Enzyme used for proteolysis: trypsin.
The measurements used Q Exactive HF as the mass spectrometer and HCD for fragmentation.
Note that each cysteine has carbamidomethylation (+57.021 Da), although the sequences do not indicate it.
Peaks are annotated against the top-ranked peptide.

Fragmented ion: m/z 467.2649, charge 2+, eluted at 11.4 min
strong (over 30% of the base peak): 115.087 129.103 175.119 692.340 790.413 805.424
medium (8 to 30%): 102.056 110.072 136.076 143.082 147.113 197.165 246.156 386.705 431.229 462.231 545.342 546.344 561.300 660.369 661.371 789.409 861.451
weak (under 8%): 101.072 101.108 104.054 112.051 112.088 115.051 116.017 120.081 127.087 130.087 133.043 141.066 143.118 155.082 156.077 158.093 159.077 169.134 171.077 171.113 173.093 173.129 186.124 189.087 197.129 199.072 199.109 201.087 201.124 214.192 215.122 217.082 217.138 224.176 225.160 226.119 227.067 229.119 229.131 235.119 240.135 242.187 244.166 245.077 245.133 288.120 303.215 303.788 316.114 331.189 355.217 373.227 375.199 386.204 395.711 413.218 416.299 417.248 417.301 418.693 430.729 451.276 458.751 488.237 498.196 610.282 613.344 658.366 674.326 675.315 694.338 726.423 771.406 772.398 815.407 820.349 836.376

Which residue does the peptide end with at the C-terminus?
Arginine, symbol R.

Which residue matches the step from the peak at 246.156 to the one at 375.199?
Gap 129.043: glutamate (E), residue mass 129.043.

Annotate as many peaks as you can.
175.119 = y1 +R; 246.156 = y2 +A; 375.199 = y3 +E; 462.231 = y4 +S; 561.300 = y5 +V; 692.340 = y6 +M; 805.424 = y7 +L; 242.187 = b2 +KL; 373.227 = b3 +M; 158.093 = y1-NH3; 229.131 = y2-NH3; 674.326 = y6-H2O; 675.315 = y6-NH3; 224.176 = b2-H2O; 225.160 = b2-NH3; 355.217 = b3-H2O; 101.108 = a1; 214.192 = a2; 458.751 = precursor-NH3(2+); 288.120 = int(SEA); 102.056 = imm E; 104.054 = imm M; 112.088 = imm R-NH3

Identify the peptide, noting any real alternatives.
KLMVSEAR
Confidence in the match: firm

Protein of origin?
Glycine-rich RNA-binding protein-like isoform X1 (LOC116299049, A0A6P8I4P7, Actinia tenebrosa), residues 75 to 82.